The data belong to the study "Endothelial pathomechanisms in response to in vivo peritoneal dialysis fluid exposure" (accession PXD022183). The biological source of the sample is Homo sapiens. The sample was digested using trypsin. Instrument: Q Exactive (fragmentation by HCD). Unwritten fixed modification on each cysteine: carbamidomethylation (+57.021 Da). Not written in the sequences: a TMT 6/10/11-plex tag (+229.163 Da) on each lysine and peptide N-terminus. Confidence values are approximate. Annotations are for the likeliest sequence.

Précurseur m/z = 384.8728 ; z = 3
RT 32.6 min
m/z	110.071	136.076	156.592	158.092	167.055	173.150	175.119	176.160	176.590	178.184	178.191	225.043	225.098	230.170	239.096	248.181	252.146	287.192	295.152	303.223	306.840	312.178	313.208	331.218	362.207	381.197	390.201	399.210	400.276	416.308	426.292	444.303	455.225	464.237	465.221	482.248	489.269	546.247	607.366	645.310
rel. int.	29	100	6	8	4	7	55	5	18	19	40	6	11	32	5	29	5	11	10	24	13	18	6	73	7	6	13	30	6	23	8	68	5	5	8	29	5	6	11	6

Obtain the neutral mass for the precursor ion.
1151.597 Da, where the mass equals 3 times (m/z − 1.00728).

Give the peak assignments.
y1 +R: 175.119
y2 +H: 312.178
y2++: 156.592
y3 +S: 399.210
y4 +M(+15.99): 546.247
b1 +T: 331.218
b2 +L: 444.303
b3 +Y: 607.366
y1-NH3: 158.092
y2-NH3: 295.152
y3-H2O: 381.197
y4-CH4SO: 482.248
y5-CH4SO: 645.310
b2-H2O: 426.292
a1: 303.223
a2: 416.308
SH internal: 225.098
H immonium: 110.071
Y immonium: 136.076
whole tag: 230.170

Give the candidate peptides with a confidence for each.
#1 TLYM(+15.99)SHR: 99%

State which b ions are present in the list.
b1, b2 and b3.

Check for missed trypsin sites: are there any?
Zero missed sites.

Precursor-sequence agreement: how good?
Theoretical m/z 384.8726; mass error +0.5 ppm.

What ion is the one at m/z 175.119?
What appears at m/z 175.119 is y1, namely the last residue (R), charge 1+.